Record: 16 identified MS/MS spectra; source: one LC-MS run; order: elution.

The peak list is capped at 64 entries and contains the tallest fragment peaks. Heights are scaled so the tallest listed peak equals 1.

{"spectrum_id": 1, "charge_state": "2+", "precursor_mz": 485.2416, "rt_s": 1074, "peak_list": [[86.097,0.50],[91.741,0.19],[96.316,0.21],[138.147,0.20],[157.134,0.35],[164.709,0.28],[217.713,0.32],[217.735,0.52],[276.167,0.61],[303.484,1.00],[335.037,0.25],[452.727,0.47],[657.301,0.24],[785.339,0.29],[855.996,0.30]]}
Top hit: LAQEHDTR
Probability correct: 90%
PTMs: none | Stretches of unproven order: L1-A2, E4-D6, T7-R8
Fragment ions: immonium L/I at 86.097, a2 at 157.134, y2 at 276.167, y5 at 657.301, y6 at 785.339

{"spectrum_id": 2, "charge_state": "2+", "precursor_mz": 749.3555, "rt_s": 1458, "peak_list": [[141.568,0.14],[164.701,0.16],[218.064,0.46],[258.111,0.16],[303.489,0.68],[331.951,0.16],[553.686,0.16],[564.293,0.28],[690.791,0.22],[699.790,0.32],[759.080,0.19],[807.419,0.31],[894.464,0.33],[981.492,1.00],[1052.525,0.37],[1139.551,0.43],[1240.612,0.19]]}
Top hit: AGETSASSSGVSSATAK
Probability correct: 90%
PTMs: none | Species: Drosophila melanogaster | Stretches of unproven order: A1-E3, S9-V11, S12-K17
Fragment ions: b3 at 258.111, y6 at 564.293, y9 at 807.419, y10 at 894.464, y11 at 981.492, y12 at 1052.525, y13 at 1139.551, y14 at 1240.612

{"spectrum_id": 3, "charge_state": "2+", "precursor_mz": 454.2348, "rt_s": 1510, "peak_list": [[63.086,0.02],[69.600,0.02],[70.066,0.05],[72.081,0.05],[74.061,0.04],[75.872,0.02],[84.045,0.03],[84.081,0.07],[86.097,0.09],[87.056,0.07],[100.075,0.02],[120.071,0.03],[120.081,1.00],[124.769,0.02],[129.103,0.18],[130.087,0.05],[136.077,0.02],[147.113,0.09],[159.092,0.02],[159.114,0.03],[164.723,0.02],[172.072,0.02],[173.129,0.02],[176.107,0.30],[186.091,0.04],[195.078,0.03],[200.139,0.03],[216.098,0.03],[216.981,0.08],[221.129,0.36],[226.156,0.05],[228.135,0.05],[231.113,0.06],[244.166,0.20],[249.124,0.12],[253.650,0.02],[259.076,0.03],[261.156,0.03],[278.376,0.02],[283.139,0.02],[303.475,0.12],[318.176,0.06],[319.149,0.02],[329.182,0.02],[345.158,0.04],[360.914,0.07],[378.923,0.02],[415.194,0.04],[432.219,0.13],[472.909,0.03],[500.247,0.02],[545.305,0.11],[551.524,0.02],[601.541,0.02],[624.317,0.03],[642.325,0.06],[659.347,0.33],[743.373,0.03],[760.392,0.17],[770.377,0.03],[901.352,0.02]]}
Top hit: FTNLNGNK
Probability correct: 99%
PTMs: none | Species: Drosophila melanogaster | Stretches of unproven order: none
Fragment ions: immonium T at 74.061, immonium K-NH3 at 84.081, immonium L/I at 86.097, immonium N at 87.056, immonium F at 120.081, y1-H2O at 129.103, y1-NH3 at 130.087, y1 at 147.113, NG internal at 172.072, NL-CO internal at 200.139, TN internal at 216.098, a2 at 221.129, NL internal at 228.135, b2-H2O at 231.113, b2 at 249.124, y2 at 261.156, y3 at 318.176, TNL internal at 329.182, b3-H2O at 345.158, y4-NH3 at 415.194, y4 at 432.219, y5 at 545.305, y6-NH3 at 642.325, y6 at 659.347, y7-NH3 at 743.373, y7 at 760.392

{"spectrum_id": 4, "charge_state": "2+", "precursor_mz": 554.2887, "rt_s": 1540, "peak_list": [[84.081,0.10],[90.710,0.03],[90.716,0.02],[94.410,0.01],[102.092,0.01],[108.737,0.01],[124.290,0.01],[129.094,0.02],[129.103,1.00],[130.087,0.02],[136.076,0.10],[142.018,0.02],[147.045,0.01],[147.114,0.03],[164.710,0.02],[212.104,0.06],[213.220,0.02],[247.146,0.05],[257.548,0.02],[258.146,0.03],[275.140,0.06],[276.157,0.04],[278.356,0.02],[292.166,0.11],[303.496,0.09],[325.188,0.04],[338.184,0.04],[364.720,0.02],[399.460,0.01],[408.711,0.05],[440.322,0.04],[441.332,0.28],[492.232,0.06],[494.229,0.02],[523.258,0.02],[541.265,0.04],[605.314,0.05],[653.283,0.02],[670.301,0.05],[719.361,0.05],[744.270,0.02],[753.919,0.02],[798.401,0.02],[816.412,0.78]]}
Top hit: YKPNLSEEK
Probability correct: 99%
PTMs: none | Species: Drosophila melanogaster | Stretches of unproven order: Y1-K2, S6-E7
Fragment ions: immonium K-NH3 at 84.081, y1-H2O at 129.103, y1-NH3 at 130.087, immonium Y at 136.076, y1 at 147.114, y2-H2O at 258.146, b2-NH3 at 275.140, y2 at 276.157, b2 at 292.166, PNL internal at 325.188, y7^2 at 408.711, y4 at 492.232, PNLSE internal at 541.265, y5 at 605.314, y6 at 719.361, y7-H2O at 798.401, y7 at 816.412

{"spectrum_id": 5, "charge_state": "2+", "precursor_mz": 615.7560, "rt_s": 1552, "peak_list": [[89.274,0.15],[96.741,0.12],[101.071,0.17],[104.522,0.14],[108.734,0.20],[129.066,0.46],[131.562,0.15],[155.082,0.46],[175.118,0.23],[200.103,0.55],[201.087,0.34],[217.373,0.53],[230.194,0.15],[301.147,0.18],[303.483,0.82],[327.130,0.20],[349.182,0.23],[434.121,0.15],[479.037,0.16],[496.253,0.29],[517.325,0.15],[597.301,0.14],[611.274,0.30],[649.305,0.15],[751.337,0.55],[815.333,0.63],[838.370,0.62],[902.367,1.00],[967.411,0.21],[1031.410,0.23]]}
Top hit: AGAESGM(+15.99)DFSSR
Probability correct: 99%
PTMs: oxidation on M7 | Stretches of unproven order: A1-G2, G6-M7
Fragment ions: a2 at 101.071, b2 at 129.066, y1 at 175.118, b3 at 200.103, AE internal at 201.087, y3 at 349.182, y4 at 496.253, y5 at 611.274, y7-CH4SO at 751.337, y7 at 815.333, y8-CH4SO at 838.370, y8 at 902.367, y9-CH4SO at 967.411, y9 at 1031.410

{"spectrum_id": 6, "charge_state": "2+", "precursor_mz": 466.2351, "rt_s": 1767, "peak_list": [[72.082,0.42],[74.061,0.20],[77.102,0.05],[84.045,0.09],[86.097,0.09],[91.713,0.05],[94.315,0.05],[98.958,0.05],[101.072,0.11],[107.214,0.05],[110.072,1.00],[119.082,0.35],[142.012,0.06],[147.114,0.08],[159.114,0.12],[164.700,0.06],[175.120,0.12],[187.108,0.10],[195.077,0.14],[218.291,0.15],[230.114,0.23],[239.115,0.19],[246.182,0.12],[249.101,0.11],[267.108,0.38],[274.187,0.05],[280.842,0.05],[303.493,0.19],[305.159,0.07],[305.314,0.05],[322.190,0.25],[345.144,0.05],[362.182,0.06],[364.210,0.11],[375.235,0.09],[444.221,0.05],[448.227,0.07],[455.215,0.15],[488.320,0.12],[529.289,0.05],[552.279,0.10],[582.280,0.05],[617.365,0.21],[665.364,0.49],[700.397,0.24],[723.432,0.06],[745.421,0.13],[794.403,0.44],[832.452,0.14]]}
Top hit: HELTEFR
Probability correct: 99%
PTMs: none | Species: Drosophila melanogaster | Stretches of unproven order: T4-E5
Fragment ions: immonium T at 74.061, immonium E-H2O at 84.045, immonium L/I at 86.097, immonium H at 110.072, y1 at 175.120, a2 at 239.115, b2-H2O at 249.101, b2 at 267.108, y2-NH3 at 305.159, y2 at 322.190, b3-H2O at 362.182, y4 at 552.279, y5 at 665.364, y6 at 794.403

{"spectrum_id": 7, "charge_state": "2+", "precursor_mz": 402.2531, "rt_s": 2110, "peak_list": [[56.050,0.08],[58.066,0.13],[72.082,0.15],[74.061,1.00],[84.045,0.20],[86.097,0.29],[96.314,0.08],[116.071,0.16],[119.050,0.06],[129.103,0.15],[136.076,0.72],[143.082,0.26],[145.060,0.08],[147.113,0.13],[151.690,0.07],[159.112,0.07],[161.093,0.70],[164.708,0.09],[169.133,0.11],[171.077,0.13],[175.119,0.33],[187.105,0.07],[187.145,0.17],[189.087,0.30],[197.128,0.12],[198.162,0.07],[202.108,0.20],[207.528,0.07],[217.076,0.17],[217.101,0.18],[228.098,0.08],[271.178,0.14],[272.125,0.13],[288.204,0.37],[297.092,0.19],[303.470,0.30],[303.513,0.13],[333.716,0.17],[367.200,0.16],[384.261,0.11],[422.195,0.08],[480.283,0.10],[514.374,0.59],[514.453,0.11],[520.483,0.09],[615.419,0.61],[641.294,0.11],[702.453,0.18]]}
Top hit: TSTLILR
Probability correct: 95%
PTMs: none | Stretches of unproven order: none
Fragment ions: a1 at 74.061, immonium L/I at 86.097, a2 at 161.093, b2-H2O at 171.077, y1 at 175.119, b2 at 189.087, y2-NH3 at 271.178, b3-H2O at 272.125, y2 at 288.204, y3-NH3 at 384.261, y4 at 514.374, y5 at 615.419, y6 at 702.453

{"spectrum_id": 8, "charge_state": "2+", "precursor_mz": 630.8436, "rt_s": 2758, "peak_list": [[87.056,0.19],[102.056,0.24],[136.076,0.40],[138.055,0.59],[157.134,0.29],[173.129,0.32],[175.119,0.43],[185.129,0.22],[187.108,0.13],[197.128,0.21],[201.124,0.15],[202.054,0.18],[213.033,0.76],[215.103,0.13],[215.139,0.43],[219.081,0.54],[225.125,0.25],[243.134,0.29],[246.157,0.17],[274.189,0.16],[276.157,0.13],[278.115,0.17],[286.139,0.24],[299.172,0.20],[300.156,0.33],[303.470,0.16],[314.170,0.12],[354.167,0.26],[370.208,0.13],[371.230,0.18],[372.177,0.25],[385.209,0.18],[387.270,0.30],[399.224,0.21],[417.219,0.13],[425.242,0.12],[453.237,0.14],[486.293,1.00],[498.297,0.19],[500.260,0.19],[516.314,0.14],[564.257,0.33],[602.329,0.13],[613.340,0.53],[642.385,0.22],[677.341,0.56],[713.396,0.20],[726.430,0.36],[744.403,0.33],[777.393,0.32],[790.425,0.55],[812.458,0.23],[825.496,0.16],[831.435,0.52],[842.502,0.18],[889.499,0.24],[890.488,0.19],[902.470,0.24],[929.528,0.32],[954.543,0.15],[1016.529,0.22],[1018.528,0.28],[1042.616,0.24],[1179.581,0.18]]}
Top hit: AM(+15.99)LSSIGVPLEK
Probability correct: 90%
PTMs: oxidation on M2 | Species: Drosophila melanogaster | Stretches of unproven order: A1-M2, S5-I6, G7-V8, P9-L10, E11-K12
Fragment ions: immonium E at 102.056, b2 at 219.081, y2 at 276.157, y3-H2O at 371.230, y4 at 486.293, y6 at 642.385, y8 at 842.502, y9 at 929.528, y10 at 1042.616

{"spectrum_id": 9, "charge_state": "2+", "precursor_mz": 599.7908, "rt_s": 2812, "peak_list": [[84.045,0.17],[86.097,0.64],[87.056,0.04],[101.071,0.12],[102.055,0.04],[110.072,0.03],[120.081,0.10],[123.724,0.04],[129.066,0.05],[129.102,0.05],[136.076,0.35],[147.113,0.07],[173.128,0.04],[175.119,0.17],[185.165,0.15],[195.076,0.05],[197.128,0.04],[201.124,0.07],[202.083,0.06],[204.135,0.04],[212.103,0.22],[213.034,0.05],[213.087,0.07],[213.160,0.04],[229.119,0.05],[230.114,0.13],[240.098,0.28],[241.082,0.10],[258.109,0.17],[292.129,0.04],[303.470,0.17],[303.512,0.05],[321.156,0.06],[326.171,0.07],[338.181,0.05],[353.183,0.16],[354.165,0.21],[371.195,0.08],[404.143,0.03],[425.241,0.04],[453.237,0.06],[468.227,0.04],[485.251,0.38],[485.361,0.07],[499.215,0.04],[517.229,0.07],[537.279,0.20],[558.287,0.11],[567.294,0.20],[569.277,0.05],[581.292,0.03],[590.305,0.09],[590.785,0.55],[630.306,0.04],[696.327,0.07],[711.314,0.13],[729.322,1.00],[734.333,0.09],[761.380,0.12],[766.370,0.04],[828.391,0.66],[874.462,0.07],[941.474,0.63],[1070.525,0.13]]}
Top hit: QELVEDFYR
Probability correct: 99%
PTMs: none | Species: Drosophila melanogaster | Stretches of unproven order: E5-D6
Fragment ions: immonium E-H2O at 84.045, immonium L/I at 86.097, a1 at 101.071, immonium E at 102.055, immonium F at 120.081, immonium Y at 136.076, y1 at 175.119, LV-CO internal at 185.165, VE-CO internal at 201.124, LV internal at 213.160, VE internal at 229.119, a2 at 230.114, b2-H2O at 240.098, b2-NH3 at 241.082, b2 at 258.109, y4-NH3^2 at 292.129, y2-NH3 at 321.156, y2 at 338.181, b3-H2O at 353.183, b3-NH3 at 354.165, b3 at 371.195, b4-NH3 at 453.237, y3-NH3 at 468.227, y3 at 485.251, b5-H2O at 581.292, prec-H2O^2 at 590.785, b6-H2O at 696.327, y5-H2O at 711.314, y5 at 729.322, y6 at 828.391, y7 at 941.474, y8 at 1070.525

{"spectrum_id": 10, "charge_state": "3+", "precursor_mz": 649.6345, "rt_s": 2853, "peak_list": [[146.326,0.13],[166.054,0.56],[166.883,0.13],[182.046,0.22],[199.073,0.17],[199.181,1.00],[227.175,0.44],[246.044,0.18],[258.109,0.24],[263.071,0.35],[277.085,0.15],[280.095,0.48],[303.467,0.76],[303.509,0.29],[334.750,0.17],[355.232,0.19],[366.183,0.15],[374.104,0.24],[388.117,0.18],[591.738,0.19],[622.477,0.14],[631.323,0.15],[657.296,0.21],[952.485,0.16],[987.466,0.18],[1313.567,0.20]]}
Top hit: LLQEEM(+15.99)EATLHDIQNM(+15.99)
Probability correct: 90%
PTMs: oxidation on M6 and oxidation on M16 | Stretches of unproven order: E4-Q14
Fragment ions: y1 at 166.054, a2 at 199.181, b2 at 227.175, QE internal at 258.109, y2-NH3 at 263.071, EM(+15.99) internal at 277.085, y2 at 280.095, b3 at 355.232

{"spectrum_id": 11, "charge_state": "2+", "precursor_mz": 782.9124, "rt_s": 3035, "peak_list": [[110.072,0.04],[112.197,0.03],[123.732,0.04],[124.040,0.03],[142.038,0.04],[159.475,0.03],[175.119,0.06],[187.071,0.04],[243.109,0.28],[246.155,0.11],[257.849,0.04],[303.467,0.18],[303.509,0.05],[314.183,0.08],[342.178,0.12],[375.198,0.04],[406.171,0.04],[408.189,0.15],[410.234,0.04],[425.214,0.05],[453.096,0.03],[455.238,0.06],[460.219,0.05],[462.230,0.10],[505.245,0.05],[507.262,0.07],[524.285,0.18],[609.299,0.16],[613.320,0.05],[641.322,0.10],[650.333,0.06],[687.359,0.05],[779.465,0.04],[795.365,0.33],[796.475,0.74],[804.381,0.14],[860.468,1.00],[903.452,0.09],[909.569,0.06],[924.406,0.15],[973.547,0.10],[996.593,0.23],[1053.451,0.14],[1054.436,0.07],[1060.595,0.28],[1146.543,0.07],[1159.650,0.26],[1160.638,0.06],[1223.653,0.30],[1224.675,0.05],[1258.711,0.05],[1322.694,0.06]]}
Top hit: GGQVYSIPLGGM(+15.99)LTR
Probability correct: 99%
PTMs: oxidation on M12 | Species: Drosophila melanogaster | Stretches of unproven order: G1-Q3, P8-L9, G10-T14
Fragment ions: y1 at 175.119, b3 at 243.109, a4 at 314.183, b4 at 342.178, b5 at 505.245, y6 at 650.333, b7-H2O at 687.359, y8-CH4SO at 796.475, y8 at 860.468, y9 at 973.547, y10-CH4SO at 996.593, y10 at 1060.595, y11-CH4SO at 1159.650, y11 at 1223.653, y12-CH4SO at 1258.711, y12 at 1322.694
Probably co-isolated: AFVHWYVGEGM(+15.99)EEGEFSEAR/3 at m/z 782.68, with y2 at 246.155, y3 at 375.198, b4 at 455.238, y4 at 462.230, y5 at 609.299, b5 at 641.322, y7 at 795.365, b6 at 804.381, b7 at 903.452, y8 at 924.406, y9 at 1053.451, b10 at 1146.543

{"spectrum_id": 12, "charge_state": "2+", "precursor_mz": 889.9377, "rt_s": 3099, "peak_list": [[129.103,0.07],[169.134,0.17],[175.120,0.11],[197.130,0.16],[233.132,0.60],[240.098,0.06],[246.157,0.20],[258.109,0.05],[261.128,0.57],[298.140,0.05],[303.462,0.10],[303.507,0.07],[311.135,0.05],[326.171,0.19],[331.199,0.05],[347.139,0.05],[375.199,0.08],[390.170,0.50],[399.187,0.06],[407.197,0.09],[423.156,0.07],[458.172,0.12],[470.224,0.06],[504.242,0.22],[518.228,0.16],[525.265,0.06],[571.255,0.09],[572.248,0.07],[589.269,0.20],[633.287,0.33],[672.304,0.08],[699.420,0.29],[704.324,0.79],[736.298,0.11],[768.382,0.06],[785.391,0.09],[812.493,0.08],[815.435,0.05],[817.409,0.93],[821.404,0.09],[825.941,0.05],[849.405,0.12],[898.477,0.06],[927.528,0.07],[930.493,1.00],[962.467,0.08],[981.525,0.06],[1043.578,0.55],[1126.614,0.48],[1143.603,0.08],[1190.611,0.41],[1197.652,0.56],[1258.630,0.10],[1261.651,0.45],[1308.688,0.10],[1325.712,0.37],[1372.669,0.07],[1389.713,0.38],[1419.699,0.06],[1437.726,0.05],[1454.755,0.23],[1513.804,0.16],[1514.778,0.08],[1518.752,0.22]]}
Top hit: M(+15.99)LEQAM(+15.99)ILLAEEEAR
Probability correct: 99%
PTMs: oxidation on M1 and oxidation on M6 | Species: Drosophila melanogaster | Stretches of unproven order: M1-L2
Fragment ions: y1 at 175.120, b2-CH4SO at 197.130, a2 at 233.132, EQ-H2O internal at 240.098, y2 at 246.157, EQ internal at 258.109, b2 at 261.128, b3-CH4SO at 326.171, QAM(+15.99) internal at 347.139, y3 at 375.199, b3 at 390.170, y4 at 504.242, b4 at 518.228, b5-CH4SO at 525.265, b5-H2O at 571.255, b5 at 589.269, y5 at 633.287, b6-CH4SO at 672.304, y6 at 704.324, b6 at 736.298, b7-CH4SO at 785.391, y7 at 817.409, b8-CH4SO at 898.477, y8 at 930.493, b8 at 962.467, y9 at 1043.578, y10-CH4SO at 1126.614, y10 at 1190.611, y11-CH4SO at 1197.652, y11 at 1261.651, y12-CH4SO at 1325.712, y12 at 1389.713, y13-CH4SO at 1454.755, y13 at 1518.752

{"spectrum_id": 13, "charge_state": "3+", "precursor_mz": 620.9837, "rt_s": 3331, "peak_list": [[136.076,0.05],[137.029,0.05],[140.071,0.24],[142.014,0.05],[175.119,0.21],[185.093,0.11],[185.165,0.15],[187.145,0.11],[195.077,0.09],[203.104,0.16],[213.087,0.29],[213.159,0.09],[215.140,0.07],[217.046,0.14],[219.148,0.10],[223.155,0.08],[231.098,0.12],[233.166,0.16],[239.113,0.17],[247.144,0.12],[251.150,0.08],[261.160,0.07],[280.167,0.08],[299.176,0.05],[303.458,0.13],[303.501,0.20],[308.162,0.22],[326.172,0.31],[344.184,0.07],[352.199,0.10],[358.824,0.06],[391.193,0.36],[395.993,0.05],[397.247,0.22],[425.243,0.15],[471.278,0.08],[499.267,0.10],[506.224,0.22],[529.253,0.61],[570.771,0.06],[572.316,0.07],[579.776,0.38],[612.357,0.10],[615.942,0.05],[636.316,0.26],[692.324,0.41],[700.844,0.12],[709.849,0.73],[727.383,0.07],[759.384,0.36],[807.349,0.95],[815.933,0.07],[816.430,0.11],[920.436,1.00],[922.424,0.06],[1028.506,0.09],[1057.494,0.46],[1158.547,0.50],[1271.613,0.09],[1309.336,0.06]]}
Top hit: ETLVFLTHLDSVDTDR
Probability correct: 99%
PTMs: none | Species: Drosophila melanogaster | Stretches of unproven order: E1-T2, S11-V12, T14-D15
Fragment ions: y1 at 175.119, LV-CO internal at 185.165, TL-CO internal at 187.145, a2 at 203.104, b2-H2O at 213.087, LV internal at 213.159, TL internal at 215.140, VF-CO internal at 219.148, HL-CO internal at 223.155, b2 at 231.098, FL-CO internal at 233.166, TH internal at 239.113, VF internal at 247.144, HL internal at 251.150, FL internal at 261.160, b3-H2O at 326.172, b3 at 344.184, LTH internal at 352.199, y3 at 391.193, b4-H2O at 425.243, FLTH internal at 499.267, y4 at 506.224, y9^2 at 529.253, y10-H2O^2 at 570.771, b5-H2O at 572.316, y10^2 at 579.776, y11^2 at 636.316, y6 at 692.324, y12-H2O^2 at 700.844, y12^2 at 709.849, y13^2 at 759.384, y7 at 807.349, y14^2 at 815.933, y14^2 iso1 at 816.430, y8 at 920.436, y9 at 1057.494, y10 at 1158.547, y11 at 1271.613

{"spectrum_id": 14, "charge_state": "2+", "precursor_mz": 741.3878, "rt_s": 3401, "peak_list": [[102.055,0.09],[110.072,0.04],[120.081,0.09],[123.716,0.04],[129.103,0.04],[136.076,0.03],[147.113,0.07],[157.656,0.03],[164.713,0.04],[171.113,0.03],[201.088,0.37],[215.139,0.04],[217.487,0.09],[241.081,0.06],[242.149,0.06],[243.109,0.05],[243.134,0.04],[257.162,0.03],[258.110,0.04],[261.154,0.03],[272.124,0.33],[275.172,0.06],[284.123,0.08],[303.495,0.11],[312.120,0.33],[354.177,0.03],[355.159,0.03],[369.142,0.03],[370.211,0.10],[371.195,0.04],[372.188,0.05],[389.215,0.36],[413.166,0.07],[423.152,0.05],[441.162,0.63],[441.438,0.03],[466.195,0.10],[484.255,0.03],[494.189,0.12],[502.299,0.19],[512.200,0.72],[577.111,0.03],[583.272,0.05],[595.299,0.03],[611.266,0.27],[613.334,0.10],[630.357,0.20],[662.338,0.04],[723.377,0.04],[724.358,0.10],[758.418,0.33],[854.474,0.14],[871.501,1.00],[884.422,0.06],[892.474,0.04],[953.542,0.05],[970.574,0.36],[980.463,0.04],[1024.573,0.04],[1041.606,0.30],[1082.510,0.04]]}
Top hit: (-17.03)-QEAEAVLQQLNQK
Probability correct: 90%
PTMs: cyclisation to pyroglutamate on the N-terminus | Species: Drosophila melanogaster | Stretches of unproven order: Q1-E2
Fragment ions: immonium E at 102.055, y1-H2O at 129.103, y1 at 147.113, AV internal at 171.113, EA internal at 201.088, b2 at 241.081, LQ internal at 242.149, NQ internal at 243.109, y2-H2O at 257.162, AEA internal at 272.124, y2 at 275.172, a3 at 284.123, b3 at 312.120, LQQ internal at 370.211, y6-NH3^2 at 371.195, y3-NH3 at 372.188, y3 at 389.215, a4 at 413.166, b4-H2O at 423.152, b4 at 441.162, QQLN internal at 484.255, b5-H2O at 494.189, y4 at 502.299, b5 at 512.200, a6 at 583.272, b6 at 611.266, y5-NH3 at 613.334, y5 at 630.357, b7 at 724.358, y6 at 758.418, y7-NH3 at 854.474, y7 at 871.501, y8-NH3 at 953.542, y8 at 970.574, b9 at 980.463, y9-NH3 at 1024.573, y9 at 1041.606

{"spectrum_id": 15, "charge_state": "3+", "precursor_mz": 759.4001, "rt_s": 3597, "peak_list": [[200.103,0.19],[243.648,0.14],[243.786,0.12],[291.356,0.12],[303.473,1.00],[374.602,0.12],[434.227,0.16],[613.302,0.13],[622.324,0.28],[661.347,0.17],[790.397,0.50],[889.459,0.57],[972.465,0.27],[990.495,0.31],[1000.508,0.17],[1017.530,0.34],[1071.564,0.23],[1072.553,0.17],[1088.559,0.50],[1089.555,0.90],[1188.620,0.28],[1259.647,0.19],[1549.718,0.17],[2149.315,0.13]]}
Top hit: EELLHPVGDVVAQVENLGTEK
Probability correct: 90%
PTMs: none | Species: Drosophila melanogaster | Stretches of unproven order: E1-H5, P6-D9, N16-L17, G18-K21
Fragment ions: AQ internal at 200.103, y4 at 434.227, b5 at 622.324, y6 at 661.347, y7 at 790.397, y8 at 889.459, b9-H2O at 972.465, b9 at 990.495, y9-NH3 at 1000.508, y9 at 1017.530, b10-H2O at 1071.564, y10 at 1088.559, b10 at 1089.555, b11 at 1188.620, b12 at 1259.647

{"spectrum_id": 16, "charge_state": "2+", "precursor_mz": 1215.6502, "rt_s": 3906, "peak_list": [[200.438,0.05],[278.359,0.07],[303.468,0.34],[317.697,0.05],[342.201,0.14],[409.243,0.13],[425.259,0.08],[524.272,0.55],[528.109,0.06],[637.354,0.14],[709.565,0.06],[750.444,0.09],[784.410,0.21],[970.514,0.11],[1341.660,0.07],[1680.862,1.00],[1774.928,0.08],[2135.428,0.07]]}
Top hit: (-17.03)-QALLDLIPIEEELSVPFDLHR
Probability correct: 90%
PTMs: cyclisation to pyroglutamate on the N-terminus | Species: Drosophila melanogaster | Stretches of unproven order: Q1-L4, P8-L13, S14-V15, P16-D18, L19-R21
Fragment ions: LLD internal at 342.201, b4 at 409.243, y3 at 425.259, b5 at 524.272, b6 at 637.354, b7 at 750.444, y6 at 784.410, y8 at 970.514, y14 at 1680.862

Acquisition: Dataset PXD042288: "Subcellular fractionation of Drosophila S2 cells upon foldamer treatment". The sample analysed here came from Drosophila melanogaster. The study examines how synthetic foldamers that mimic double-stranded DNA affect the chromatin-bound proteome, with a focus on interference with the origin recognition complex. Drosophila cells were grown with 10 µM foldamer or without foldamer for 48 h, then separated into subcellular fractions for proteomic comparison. The protease here was trypsin. Mass spectrometer Q Exactive HF, fragmentation HCD.